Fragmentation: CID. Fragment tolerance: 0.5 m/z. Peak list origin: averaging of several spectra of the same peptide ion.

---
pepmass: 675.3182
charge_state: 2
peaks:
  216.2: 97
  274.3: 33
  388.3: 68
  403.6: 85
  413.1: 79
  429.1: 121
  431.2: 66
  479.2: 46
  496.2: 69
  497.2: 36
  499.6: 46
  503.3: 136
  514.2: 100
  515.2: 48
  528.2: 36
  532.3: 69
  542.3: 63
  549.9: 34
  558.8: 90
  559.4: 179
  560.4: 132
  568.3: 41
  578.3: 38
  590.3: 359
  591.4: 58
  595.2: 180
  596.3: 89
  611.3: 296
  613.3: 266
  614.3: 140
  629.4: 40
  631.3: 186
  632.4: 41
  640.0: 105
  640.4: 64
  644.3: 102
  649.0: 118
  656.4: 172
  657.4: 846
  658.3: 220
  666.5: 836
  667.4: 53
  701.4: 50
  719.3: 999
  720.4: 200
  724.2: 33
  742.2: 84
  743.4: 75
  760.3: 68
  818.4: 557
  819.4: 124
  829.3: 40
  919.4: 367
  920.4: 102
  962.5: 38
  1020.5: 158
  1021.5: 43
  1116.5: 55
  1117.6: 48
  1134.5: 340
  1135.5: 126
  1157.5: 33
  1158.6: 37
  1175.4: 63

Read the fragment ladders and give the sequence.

Taking the precursor at m/z 675.3182 with its charge of 2+, we get a neutral mass of 1348.622 Da.

The y ladder begins at 19.018 (water plus a proton) and is read from the C-terminus:
y2 274.3: +255.3 = tentatively R + V, order unknown
y3 388.3: +114.0 = N
y4 503.3: +115.0 = D
y5 590.3: +87.0 = S
y6 719.3: +129.0 = E
y7 818.4: +99.1 = V
y8 919.4: +101.0 = T
y9 1020.5: +101.1 = T
y10 1134.5: +114.0 = N
MH+ minus the last y ion: 215.1 = tentatively K/Q + S, or N + T, order unknown

For the b series, read from the N-terminus and start from a proton (1.007):
b2 216.2: +215.2 = tentatively K/Q + S, or N + T, order unknown
b4 431.2: +215.0 = tentatively K/Q + S, or N + T, order unknown
b5 532.3: +101.1 = T
b6 631.3: +99.0 = V
b7 760.3: +129.0 = E
b9 962.5: +202.2 = tentatively A + M, or C + V, or D + S, or T + T, order unknown
b11 1175.4: +212.9 = tentatively G + R, or N + V, order unknown
Beyond the last b ion, up to the whole peptide (MH+, less water): 156.2 = R

b 1175.4 plus y 274.3 differs from the neutral mass plus two protons by 99.1 = V

That gives [215.2 Da]NTTVESDNVR; these steps do not settle the rest.

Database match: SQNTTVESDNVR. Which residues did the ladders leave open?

215.2 Da is SQ, whose residues add up to 215.091.
Its calculated mass is 1348.622 Da, and the precursor gives 1348.622.

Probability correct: 99%
Peak annotations: 274.3 y2, 388.3 y3, 503.3 y4, 590.3 y5, 719.3 y6, 818.4 y7, 919.4 y8, 1020.5 y9, 1134.5 y10, 216.2 b2, 431.2 b4, 532.3 b5, 631.3 b6, 760.3 b7, 962.5 b9, 1175.4 b11, 701.4 y6-H2O, 1116.5 y10-H2O, 558.8 y10-H2O 2+, 413.1 b4-H2O, 514.2 b5-H2O, 613.3 b6-H2O, 829.3 b8-H2O, 1157.5 b11-H2O, 1158.6 b11-NH3, 666.5 precursor-H2O 2+, 591.4 y5 iso1, 632.4 b6 iso1, 720.4 y6 iso1, 819.4 y7 iso1, 920.4 y8 iso1, 1021.5 y9 iso1, 1135.5 y10 iso1